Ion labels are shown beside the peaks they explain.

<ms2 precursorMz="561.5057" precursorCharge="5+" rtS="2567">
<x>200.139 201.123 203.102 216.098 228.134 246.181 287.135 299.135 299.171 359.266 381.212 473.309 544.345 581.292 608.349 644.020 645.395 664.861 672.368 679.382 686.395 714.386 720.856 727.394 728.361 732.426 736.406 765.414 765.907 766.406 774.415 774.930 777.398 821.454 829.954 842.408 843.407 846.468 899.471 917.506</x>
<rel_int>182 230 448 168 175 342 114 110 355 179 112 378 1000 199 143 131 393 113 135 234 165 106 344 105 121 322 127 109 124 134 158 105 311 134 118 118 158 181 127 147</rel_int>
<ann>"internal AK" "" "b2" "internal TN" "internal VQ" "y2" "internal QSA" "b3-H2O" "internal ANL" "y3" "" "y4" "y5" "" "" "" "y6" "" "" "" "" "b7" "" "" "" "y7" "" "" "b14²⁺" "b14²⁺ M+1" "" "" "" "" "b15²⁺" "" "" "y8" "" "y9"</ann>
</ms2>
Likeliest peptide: TTNPTAKRQFVQSAKEVANSTANLVK (90%)
Modified residues: none
Formula: C120H203N37O40
Precursor error: -2.4 ppm
Protein's organism: Homo sapiens
Measured neutral mass: 2802.492 Da

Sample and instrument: Organism(s): Homo sapiens. Experimental condition: clinical group: rheumatoid arthritis; material: CD14+ monocytes; method: LC-MS/MS Q Exactive. Proteolysis was carried out with trypsin. Fragmentation = HCD.